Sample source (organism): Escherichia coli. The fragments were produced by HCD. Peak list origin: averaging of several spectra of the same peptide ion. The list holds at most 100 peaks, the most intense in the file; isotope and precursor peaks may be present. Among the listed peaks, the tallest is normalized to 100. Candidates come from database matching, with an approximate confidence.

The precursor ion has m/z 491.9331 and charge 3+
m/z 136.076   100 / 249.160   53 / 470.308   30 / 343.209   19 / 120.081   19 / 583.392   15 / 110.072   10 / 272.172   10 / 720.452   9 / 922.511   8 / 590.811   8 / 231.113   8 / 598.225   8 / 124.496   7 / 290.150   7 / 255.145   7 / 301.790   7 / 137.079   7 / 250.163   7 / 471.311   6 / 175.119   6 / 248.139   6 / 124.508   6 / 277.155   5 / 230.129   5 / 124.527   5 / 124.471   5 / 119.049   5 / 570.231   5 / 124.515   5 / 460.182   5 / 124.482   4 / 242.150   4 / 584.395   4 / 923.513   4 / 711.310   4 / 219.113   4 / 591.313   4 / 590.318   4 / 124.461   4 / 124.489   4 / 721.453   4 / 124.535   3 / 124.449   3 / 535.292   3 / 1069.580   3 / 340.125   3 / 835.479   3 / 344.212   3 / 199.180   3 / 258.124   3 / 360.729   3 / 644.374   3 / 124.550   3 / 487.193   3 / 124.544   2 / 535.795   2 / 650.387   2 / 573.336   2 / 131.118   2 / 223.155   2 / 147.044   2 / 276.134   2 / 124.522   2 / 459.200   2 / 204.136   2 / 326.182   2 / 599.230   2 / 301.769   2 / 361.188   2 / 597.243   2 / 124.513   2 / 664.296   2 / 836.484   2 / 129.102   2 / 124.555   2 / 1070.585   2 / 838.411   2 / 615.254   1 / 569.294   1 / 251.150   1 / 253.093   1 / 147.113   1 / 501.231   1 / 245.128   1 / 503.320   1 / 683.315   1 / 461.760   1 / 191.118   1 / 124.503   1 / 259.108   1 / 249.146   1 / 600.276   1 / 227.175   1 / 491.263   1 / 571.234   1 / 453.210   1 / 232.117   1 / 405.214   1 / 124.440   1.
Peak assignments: y1 +R (175.12) | y2 +P (272.17) | y3 +A (343.21) | y4 +I(+14.02) (470.31) | y5 +I (583.39) | y6 +H (720.45) | y6²⁺ (360.73) | y7 +D (835.48) | y8 +S (922.51) | y8²⁺ (461.76) | y9 +F (1069.58) | y9²⁺ (535.29) | b2 +YI (277.16) | b3 +Q (405.21) | y2-NH3 (255.15) | y3-NH3 (326.18) | y10-H2O²⁺ (590.32) | y10-NH3²⁺ (590.81) | a2 (249.16) | internal HI-CO (223.16) | internal IQ (242.15) | internal QF-CO (248.14) | internal HI (251.15) | internal DH (253.09) | internal QF (276.13) | internal SDH (340.13) | internal SDHI (453.21) | internal FSDH (487.19) | immonium H (110.07) | immonium F (120.08) | immonium Y (136.08) | immonium Y+i (137.08) | internal QF-CO+i (249.15) | a2+i (250.16) | y3+i (344.21) | y4+i (471.31) | y9²⁺+i (535.80) | y5+i (584.40) | y10-NH3²⁺+i (591.31) | y6+i (721.45) | y7+i (836.48) | y8+i (923.51) | y9+i (1070.59)
Sequence: YIQFSDHII(+14.02)APR (prob. 0.99)
Molecular formula: C69H104N18O18; Monoisotopic mass: 1472.7776 Da; Explained intensity: 70%; Backbone bonds with an ion: 10 of 11; Protein match: Metal-binding protein ZinT (zinT, P76344); Protein's organism: Escherichia coli